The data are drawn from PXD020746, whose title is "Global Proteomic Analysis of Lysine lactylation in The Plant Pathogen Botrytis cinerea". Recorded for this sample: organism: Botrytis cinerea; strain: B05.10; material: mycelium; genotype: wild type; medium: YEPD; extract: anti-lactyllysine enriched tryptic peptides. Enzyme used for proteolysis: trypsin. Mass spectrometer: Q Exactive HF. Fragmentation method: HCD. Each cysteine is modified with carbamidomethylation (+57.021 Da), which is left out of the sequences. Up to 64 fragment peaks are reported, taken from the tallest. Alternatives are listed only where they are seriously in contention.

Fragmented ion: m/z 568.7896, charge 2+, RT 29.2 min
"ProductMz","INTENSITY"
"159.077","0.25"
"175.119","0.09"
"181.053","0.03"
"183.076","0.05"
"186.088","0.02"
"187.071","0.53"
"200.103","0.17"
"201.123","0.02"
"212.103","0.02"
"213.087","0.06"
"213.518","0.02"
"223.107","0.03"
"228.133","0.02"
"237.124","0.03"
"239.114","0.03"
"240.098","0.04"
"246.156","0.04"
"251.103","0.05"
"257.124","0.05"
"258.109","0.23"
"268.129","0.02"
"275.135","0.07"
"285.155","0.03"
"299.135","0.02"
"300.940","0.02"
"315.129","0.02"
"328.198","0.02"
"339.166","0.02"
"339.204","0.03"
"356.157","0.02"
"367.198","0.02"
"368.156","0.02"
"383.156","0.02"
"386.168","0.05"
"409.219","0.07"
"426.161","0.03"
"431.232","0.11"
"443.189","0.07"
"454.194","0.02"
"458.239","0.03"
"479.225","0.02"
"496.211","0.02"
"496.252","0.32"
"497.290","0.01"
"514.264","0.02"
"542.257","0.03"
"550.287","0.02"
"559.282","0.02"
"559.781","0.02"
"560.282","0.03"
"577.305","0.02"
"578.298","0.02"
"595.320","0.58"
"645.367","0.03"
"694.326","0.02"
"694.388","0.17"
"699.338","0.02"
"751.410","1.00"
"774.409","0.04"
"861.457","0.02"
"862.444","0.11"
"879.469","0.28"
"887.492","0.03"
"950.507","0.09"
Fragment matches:
- 175.12: y1 +R
- 246.16: y2 +A
- 409.22: y3 +Y
- 496.25: y4 +S
- 595.32: y5 +V
- 694.39: y6 +V
- 751.41: y7 +G
- 879.47: y8 +Q
- 950.51: y9 +A
- 187.07: b2 +DA
- 258.11: b3 +A
- 386.17: b4 +Q
- 443.19: b5 +G
- 542.26: b6 +V
- 479.23: y4-NH3
- 577.31: y5-H2O
- 578.30: y5-NH3
- 861.46: y8-H2O
- 862.44: y8-NH3
- 431.23: y8-H2O++
- 240.10: b3-H2O
- 368.16: b4-H2O
- 426.16: b5-NH3
- 159.08: a2
- 514.26: a6
- 559.78: precursor-H2O++
- 186.09: internal-QG
- 200.10: internal-AQ
- 223.11: internal-SY-CO
- 251.10: internal-SY
- 257.12: internal-AQG
- 285.16: internal-QGV
Candidate sequences: {"DAAQGVVSYAR": 0.99}
Molecular formula: C48H77N15O17
Mass error: +2.2 ppm
Share of listed intensity explained: 84%
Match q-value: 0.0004
Observed mass: 1135.565 Da